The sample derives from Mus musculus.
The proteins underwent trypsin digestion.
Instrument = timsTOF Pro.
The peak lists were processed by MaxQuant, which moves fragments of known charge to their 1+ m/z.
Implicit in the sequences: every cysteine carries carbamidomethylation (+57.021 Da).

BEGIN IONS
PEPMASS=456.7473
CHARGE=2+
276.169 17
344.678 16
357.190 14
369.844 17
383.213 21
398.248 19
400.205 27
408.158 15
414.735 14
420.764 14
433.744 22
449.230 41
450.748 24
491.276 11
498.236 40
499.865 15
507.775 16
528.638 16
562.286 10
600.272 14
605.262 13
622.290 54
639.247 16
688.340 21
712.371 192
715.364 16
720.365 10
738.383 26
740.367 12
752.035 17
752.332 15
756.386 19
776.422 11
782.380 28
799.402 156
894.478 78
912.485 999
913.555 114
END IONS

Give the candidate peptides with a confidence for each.
LSK(+86.04)DAHR
Assignment confidence: 0.90
Alternative assignments: -

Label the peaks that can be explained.
- 383.213: y3 +AHR
- 498.236: y4 +D
- 712.371: y5 +K(+86.04)
- 799.402: y6 +S
- 400.205: y6^2
- 738.383: b6
- 782.380: y6-NH3
- 720.365: b6-H2O
- 912.485: p

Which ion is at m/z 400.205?
The ion at m/z 400.205 is y6^2, corresponding to the last 6 residues (SKDAHR), charge 2+.